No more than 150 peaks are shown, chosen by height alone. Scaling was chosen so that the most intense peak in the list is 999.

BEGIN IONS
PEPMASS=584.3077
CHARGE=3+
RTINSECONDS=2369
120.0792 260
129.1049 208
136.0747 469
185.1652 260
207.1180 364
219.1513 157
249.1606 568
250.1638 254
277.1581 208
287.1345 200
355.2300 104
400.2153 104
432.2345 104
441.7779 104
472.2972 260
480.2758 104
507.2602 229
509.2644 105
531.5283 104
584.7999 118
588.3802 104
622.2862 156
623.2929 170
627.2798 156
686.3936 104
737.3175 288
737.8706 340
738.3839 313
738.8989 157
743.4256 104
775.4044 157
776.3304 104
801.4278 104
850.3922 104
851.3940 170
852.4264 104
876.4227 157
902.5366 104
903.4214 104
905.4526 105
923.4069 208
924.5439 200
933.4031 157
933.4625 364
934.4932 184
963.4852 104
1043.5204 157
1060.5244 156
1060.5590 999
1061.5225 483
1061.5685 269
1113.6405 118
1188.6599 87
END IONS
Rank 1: YLSAQKPLLDDGQFR [99%]
Intensity explained: 43%
Observed mass: 1749.901 Da
Order taken from the database: Y1-L2, S3-Q5, G12-R15
Labelled peaks: 507.2602 -> y4 | 622.2862 -> y5 | 737.3175 -> y6 | 850.3922 -> y7 | 963.4852 -> y8 | 1060.5590 -> y9 | 1188.6599 -> y10 | 737.8706 -> y13^2+ | 277.1581 -> b2 | 432.2345 -> y3-18 | 1043.5204 -> y9-17 | 249.1606 -> a2 | 287.1345 -> internal SAQ | 400.2153 -> internal LSAQ | 120.0792 -> imm. F | 136.0747 -> imm. Y | 1061.5685 -> y9 13C

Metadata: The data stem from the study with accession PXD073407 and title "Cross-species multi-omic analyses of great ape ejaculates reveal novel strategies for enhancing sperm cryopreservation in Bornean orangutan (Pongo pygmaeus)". Species in the dataset: Pan troglodytes and Pongo pygmaeus. The study asks why a chimpanzee sperm cryopreservation protocol works poorly for Bornean orangutans, comparing the ejaculates of the two species with lipidomics and proteomics. This proteomic dataset profiles sperm cells and seminal plasma from each species. Each sample was separated by SDS-PAGE and cut into four gel slices, which were analysed separately. Conditions of this sample: material: sperm cells. Proteins were subjected to digestion with trypsin. The instrument was Orbitrap Fusion.